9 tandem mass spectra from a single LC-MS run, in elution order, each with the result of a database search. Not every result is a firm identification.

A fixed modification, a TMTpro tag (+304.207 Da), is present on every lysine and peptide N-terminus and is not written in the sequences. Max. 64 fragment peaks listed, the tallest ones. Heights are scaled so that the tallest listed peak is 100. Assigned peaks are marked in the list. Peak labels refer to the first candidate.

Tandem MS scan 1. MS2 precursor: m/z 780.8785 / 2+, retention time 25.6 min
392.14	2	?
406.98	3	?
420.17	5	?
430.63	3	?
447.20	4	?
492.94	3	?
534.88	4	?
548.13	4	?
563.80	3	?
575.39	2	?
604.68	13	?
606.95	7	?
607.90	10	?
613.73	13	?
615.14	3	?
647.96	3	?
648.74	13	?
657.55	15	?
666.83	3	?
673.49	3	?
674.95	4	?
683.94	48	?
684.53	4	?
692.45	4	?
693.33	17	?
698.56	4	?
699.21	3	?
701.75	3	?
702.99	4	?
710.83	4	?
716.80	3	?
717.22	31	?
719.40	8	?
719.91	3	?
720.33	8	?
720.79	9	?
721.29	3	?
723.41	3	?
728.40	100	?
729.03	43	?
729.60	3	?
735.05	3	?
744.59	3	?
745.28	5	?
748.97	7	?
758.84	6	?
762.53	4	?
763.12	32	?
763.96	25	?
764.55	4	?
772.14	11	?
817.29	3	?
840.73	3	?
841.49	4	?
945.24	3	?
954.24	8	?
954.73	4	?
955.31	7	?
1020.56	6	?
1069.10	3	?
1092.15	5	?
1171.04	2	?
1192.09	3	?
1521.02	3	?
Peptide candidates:
1. STNSM[Oxidation]INTGSAAS | about even

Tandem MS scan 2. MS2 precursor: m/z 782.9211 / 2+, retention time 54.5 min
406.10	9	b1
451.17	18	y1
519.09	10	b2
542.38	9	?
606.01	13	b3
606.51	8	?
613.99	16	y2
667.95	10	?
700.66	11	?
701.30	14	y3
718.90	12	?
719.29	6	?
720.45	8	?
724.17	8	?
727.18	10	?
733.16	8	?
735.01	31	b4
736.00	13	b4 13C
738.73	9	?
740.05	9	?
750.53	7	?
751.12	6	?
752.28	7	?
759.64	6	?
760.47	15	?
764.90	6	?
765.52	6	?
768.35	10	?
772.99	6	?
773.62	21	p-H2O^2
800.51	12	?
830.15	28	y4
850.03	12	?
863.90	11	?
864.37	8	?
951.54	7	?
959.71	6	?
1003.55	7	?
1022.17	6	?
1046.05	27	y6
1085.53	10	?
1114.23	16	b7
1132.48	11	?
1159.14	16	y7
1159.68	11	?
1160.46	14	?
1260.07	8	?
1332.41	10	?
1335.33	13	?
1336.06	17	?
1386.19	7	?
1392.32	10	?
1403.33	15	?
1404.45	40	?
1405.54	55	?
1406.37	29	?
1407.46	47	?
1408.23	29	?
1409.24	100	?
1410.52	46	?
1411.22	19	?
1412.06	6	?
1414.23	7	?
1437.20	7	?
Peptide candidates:
1. TLSEESM[Dioxidation]K | highly likely

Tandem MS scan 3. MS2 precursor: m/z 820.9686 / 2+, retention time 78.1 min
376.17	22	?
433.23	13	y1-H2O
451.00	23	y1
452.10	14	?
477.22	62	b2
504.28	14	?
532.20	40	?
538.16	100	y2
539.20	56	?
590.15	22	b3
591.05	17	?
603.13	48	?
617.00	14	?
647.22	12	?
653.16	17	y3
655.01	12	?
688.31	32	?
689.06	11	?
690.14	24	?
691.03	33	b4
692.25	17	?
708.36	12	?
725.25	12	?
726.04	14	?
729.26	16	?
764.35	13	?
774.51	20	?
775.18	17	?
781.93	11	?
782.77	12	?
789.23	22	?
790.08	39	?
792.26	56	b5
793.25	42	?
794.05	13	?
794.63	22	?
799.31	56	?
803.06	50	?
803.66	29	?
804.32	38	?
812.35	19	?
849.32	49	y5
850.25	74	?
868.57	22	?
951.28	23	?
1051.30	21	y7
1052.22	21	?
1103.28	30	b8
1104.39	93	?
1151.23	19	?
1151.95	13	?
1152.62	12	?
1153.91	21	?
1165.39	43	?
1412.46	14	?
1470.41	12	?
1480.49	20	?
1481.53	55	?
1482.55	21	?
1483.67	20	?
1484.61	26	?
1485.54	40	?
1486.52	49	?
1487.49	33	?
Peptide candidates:
1. GDITTPVDSK | almost certain

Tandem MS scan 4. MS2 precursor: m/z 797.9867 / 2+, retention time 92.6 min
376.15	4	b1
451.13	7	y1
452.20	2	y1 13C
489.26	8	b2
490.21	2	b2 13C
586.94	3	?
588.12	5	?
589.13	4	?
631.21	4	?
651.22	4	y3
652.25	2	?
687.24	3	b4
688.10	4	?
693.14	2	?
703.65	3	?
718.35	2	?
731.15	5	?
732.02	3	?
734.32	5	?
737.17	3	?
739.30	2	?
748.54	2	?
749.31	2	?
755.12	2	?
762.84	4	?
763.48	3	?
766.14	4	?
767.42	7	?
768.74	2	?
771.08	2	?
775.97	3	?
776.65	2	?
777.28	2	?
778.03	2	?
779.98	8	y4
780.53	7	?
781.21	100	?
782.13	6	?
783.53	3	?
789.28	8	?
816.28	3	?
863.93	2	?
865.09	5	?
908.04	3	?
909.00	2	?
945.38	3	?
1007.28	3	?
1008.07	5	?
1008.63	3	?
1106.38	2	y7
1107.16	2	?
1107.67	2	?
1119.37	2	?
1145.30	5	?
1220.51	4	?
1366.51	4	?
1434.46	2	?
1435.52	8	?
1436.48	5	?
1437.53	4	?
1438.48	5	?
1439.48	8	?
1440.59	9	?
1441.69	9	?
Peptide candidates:
1. AIVVQEAQ[Deamidated]K | more likely than not
2. AIVVQ[Deamidated]EAQK | less likely

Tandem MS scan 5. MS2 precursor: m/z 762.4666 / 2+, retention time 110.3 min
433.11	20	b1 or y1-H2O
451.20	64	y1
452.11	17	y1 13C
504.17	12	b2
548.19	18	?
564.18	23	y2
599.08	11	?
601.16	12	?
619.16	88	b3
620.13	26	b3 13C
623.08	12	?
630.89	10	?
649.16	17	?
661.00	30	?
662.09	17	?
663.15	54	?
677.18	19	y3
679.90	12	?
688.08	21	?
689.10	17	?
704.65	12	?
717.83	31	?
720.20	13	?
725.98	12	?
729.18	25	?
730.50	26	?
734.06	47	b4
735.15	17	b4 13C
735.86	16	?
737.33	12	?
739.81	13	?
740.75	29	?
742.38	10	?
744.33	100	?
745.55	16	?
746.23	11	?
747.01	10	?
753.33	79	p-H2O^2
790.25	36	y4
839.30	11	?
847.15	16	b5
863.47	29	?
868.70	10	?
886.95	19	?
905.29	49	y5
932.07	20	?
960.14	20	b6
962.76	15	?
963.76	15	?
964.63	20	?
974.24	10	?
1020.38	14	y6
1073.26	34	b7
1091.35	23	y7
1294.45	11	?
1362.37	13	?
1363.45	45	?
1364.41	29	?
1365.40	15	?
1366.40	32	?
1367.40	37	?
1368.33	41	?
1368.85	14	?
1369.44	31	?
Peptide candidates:
1. QAN[Deamidated]DILLK | almost certain

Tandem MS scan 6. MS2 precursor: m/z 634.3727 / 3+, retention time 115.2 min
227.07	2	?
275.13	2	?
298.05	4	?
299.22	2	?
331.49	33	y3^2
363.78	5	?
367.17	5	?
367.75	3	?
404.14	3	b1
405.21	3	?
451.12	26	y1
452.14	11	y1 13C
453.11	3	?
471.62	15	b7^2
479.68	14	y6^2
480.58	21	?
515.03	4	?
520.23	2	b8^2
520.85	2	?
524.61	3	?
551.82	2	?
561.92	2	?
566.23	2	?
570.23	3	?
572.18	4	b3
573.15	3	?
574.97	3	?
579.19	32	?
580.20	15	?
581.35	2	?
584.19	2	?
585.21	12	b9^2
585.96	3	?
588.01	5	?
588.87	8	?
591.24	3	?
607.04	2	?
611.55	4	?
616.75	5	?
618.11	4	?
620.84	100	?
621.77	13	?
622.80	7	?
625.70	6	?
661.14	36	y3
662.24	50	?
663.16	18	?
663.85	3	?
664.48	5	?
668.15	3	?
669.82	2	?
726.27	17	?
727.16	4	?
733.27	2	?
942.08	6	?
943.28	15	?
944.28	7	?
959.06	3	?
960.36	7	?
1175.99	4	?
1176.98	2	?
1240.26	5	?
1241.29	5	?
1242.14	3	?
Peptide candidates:
1. VPAPTGDPEAPLK picked at isotope +1 | almost certain

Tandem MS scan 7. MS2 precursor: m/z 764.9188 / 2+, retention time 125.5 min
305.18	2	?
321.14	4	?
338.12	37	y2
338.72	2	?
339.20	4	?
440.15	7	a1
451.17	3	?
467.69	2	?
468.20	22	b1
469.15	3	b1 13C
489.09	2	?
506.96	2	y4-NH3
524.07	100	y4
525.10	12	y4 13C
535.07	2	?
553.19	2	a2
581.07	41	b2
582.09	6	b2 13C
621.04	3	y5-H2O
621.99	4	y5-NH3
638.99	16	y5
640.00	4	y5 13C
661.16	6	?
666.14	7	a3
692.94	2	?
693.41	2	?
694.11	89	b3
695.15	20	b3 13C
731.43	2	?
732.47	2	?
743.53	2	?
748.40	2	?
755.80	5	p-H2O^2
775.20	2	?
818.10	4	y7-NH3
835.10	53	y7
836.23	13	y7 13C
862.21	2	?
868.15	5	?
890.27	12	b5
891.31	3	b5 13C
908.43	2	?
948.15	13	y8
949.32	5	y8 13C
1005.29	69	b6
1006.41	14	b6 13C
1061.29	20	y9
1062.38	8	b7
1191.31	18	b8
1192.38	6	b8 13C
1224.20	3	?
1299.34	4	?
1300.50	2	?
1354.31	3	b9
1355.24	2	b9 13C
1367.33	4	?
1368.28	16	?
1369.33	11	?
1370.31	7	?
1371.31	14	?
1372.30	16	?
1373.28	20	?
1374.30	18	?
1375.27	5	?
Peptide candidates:
1. YLIPVN[Deamidated]GEYR | almost certain

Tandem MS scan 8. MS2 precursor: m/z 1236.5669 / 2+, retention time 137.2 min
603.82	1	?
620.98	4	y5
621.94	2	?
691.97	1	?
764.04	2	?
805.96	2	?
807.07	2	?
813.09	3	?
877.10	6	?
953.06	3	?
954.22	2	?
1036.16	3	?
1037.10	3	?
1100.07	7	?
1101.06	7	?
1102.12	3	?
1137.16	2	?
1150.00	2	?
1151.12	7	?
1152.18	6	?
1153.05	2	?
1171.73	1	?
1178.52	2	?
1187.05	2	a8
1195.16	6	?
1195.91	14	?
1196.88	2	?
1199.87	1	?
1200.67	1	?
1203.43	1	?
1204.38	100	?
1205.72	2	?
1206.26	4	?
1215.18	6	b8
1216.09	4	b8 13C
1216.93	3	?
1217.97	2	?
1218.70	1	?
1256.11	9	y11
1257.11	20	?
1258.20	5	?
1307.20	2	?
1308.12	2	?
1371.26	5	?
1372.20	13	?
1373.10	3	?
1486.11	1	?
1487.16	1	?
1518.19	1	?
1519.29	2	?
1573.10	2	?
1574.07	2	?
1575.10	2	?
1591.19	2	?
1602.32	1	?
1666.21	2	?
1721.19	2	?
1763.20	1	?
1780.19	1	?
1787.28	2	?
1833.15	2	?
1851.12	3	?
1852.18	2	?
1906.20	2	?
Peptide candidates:
1. NM[Oxidation]GQFSDDGVFFNAPYGER picked at isotope +1 | more likely than not

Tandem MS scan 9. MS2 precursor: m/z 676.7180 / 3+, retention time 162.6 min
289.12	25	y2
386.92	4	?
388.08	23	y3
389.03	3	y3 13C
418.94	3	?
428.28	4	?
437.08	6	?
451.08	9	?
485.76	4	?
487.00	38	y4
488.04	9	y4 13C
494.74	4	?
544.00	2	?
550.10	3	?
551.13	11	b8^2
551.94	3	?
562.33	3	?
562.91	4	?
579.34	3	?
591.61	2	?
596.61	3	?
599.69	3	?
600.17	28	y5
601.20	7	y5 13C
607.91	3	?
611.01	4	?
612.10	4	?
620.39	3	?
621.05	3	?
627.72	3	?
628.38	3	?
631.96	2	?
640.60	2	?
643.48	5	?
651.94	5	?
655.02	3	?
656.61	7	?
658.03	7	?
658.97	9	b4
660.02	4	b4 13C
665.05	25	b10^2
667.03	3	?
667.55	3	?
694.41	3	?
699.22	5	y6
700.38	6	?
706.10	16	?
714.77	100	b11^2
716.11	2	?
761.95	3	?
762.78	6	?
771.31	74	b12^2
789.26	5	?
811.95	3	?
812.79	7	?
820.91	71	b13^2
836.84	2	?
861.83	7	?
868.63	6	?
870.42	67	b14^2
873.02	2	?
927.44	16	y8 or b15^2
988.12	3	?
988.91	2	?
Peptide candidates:
1. PAADLTDLNNVIVVNR | almost certain

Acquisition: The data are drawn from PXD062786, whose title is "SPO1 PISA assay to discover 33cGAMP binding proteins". The specimen is from Bacillus phage SPO1. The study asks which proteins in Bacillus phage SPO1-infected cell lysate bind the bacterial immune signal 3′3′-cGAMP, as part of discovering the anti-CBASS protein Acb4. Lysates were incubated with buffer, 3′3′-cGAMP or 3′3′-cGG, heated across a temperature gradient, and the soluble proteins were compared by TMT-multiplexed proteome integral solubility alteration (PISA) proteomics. Sample details: material: phage-infected cell lysate; extract: soluble protein after heat treatment (PISA); multiplexed conditions: buffer control, 3′3′-cGAMP 200 µM, 3′3′-cGG 200 µM; heat gradient 48–58 °C. The proteins had been digested by trypsin. Note that the data were acquired on Orbitrap Eclipse with CID fragmentation. Fragment tolerance: 0.5 m/z.